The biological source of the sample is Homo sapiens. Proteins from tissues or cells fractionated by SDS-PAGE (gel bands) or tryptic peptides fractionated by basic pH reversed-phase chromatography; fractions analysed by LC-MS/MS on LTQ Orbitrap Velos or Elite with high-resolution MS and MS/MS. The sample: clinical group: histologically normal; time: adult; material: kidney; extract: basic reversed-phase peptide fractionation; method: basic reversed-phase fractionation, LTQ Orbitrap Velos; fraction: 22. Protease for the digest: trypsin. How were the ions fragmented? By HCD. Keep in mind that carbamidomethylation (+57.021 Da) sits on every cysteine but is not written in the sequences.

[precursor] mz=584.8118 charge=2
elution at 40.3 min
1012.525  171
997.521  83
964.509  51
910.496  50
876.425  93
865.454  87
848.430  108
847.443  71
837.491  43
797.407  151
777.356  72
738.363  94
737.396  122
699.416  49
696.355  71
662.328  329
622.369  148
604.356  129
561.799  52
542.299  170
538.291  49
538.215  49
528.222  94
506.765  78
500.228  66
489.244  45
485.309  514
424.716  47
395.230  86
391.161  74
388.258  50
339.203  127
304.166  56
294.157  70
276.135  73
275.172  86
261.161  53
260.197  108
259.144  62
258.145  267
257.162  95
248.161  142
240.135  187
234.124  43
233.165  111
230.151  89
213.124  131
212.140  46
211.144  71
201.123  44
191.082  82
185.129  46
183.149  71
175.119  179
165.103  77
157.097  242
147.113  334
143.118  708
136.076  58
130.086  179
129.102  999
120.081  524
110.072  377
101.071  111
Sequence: [Carbamyl]-IFQDHPLQK (99%)
PTMs: carbamylation on the N-terminus
Error: +4.6 ppm
Share of listed intensity explained: 57%
Bond coverage: 8 of 8
Protein match: Band 3 anion transport protein (SLC4A1, P02730)
Species: Homo sapiens
Neutral mass: 1167.609 Da
Ion assignments:
101.07	imm Q
110.07	imm H
120.08	imm F
129.10	a1
130.09	y1-NH3
147.11	y1
157.10	b1
183.15	int. PL-CO
211.14	int. PL
257.16	y2-H2O
258.15	y2-NH3
275.17	y2
276.14	int. FQ
304.17	b2
339.20	int. PLQ
388.26	y3
391.16	int. FQD
424.72	y7-NH3²⁺
485.31	y4
506.77	y8²⁺
528.22	int. FQDH
622.37	y5
737.40	y6
847.44	y7-H2O
848.43	y7-NH3
865.45	y7
1012.53	y8